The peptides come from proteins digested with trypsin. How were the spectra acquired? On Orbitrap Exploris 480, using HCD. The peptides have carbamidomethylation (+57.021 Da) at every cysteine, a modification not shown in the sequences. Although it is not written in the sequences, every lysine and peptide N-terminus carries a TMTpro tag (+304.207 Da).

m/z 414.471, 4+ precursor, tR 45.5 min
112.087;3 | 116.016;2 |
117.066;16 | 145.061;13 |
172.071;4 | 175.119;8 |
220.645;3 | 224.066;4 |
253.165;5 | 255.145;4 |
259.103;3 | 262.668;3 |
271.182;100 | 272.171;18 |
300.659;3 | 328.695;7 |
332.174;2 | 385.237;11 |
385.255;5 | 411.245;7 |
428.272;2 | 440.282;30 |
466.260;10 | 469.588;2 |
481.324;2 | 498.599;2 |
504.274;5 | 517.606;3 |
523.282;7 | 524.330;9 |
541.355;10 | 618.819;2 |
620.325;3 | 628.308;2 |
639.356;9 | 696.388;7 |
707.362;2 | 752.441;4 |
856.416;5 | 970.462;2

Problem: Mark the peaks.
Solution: [(271.182, "y4(2+)"), (272.171, "y2"), (385.237, "y6(2+)"), (541.355, "y4"), (639.356, "y5-NH3"), (524.330, "y4-NH3"), (175.119, "y1"), (328.695, "y5(2+)"), (411.245, "y3-NH3"), (752.441, "y6-NH3"), (172.071, "internal-GN"), (255.145, "y2-NH3"), (262.668, "y4-NH3(2+)"), (112.087, "R-NH3 immonium"), (428.272, "y3")]

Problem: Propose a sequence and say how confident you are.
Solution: SGNCYLDIRPR (very high)

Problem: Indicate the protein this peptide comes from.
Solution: Fibrillin-1 (FBN1, P35555), residues 1531 to 1541.

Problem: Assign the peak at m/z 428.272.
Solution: The annotation at m/z 428.272 is y3, which stands for the last 3 residues (RPR), charge 1+.

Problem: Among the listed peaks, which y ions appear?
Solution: y1, y2, y3, y4, y5 and y6.

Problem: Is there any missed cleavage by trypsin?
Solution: None present.